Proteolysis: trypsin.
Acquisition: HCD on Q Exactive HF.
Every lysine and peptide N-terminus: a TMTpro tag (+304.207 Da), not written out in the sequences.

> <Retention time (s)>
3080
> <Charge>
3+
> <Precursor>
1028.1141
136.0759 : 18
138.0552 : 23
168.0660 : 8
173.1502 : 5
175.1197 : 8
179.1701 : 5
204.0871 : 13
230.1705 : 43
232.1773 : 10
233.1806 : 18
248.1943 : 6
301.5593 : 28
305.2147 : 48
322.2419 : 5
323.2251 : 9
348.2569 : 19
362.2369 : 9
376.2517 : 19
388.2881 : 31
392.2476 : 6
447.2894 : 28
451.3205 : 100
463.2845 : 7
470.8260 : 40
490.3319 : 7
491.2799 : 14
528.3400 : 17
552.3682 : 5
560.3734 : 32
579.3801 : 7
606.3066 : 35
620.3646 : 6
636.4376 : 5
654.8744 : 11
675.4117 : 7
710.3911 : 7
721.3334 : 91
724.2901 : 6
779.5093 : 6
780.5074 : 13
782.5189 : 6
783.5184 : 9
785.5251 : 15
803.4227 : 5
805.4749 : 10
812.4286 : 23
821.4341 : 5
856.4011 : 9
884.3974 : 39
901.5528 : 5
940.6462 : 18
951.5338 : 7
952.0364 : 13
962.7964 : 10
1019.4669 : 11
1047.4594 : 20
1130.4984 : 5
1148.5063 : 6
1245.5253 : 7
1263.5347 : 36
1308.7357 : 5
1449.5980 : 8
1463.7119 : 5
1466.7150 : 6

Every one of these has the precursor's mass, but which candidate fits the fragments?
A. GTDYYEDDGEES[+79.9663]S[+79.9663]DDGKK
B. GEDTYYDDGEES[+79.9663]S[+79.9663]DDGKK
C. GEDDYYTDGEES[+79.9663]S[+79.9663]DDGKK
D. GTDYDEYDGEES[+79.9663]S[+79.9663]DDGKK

C: GEDDYYTDGEES[+79.9663]S[+79.9663]DDGKK.

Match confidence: near certain
Peaks accounted for:
451.3205 y1
721.3334 b4
305.2147 intact tag
470.8260 y3++
884.3974 b5
1263.5347 b8
606.3066 b3
1047.4594 b6
136.0759 immonium Y
940.6462 y3
528.3400 y4++
491.2799 b2
1019.4669 a6
362.2369 b1
856.4011 a5
1449.5980 b10
490.3319 internal-GK
463.2845 a2
1245.5253 b8-H2O
620.3646 y6-H3PO4++
1148.5063 b7
1130.4984 b7-H2O